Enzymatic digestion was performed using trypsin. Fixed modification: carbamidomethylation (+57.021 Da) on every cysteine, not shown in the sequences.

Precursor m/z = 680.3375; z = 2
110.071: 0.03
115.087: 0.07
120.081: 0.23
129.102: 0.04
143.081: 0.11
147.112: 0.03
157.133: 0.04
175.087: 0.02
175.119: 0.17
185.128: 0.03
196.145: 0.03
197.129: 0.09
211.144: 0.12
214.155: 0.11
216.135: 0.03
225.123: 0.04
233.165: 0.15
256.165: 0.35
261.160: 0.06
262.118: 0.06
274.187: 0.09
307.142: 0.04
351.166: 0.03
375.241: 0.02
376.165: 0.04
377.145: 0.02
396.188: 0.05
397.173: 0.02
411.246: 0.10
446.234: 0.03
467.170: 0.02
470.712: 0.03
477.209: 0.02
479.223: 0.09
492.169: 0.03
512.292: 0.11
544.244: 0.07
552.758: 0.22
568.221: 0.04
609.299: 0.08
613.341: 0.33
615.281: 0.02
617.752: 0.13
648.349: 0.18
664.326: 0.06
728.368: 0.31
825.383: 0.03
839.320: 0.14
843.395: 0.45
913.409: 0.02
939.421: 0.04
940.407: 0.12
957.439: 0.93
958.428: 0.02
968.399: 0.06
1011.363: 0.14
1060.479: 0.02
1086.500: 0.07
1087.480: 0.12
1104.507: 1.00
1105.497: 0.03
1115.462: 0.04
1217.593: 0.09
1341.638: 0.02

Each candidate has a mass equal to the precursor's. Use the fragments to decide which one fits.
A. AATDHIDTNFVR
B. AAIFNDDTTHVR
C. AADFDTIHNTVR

B

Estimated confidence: 99%
Annotation:
mz,ion
110.07,Imm-H
115.09,a2
120.08,Imm-F
143.08,b2
157.13,int AI-CO
175.12,y1
185.13,int AI
233.17,int IF-CO
256.17,b3
261.16,int IF
262.12,int FN
274.19,y2
377.15,int FND
411.25,y3
470.71,y8-NH3++
479.22,y8++
492.17,int FNDD
512.29,y4
544.24,y9-NH3++
552.76,y9++
609.30,y10++
613.34,y5
615.28,b6-NH3
728.37,y6
825.38,y7-H2O
843.40,y7
939.42,y8-H2O
940.41,y8-NH3
957.44,y8
1087.48,y9-NH3
1104.51,y9
1217.59,y10